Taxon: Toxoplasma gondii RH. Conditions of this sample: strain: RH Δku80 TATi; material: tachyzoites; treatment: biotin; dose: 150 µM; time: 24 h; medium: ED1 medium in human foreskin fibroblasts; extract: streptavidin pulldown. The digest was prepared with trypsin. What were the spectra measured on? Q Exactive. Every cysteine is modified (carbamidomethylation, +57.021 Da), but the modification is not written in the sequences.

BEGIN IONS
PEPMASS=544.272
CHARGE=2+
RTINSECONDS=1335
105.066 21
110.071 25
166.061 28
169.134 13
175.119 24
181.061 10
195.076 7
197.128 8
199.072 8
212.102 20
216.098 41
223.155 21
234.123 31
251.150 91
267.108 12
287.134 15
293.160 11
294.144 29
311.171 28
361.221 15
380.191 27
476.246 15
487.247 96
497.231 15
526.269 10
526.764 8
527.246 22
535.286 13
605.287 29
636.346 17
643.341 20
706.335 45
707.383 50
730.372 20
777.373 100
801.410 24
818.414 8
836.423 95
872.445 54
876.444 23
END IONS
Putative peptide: NPVATEDVSR
Confidence in the match: 0.99
PTMs: none
Theoretical neutral mass: 1086.5306 Da
Protein match: Formin binding protein, putative (BN1205_107680, A0A125YQ81)
Position in protein: 529-538
Measured neutral mass: 1086.529 Da
Fragment assignments: {"175.119": "y1", "361.221": "y3", "476.246": "y4", "605.287": "y5", "706.335": "y6", "777.373": "y7", "876.444": "y8", "487.247": "y9++", "212.102": "b2", "311.171": "b3", "195.076": "b2-NH3", "293.160": "b3-H2O", "294.144": "b3-NH3", "169.134": "internal-PV-CO", "197.128": "internal-PV"}
Looks chimeric with: LHEATFAAAR/2 at m/z 543.79, with b2 251.150, b3 380.191, y6 636.346, y7 707.383, y8 836.423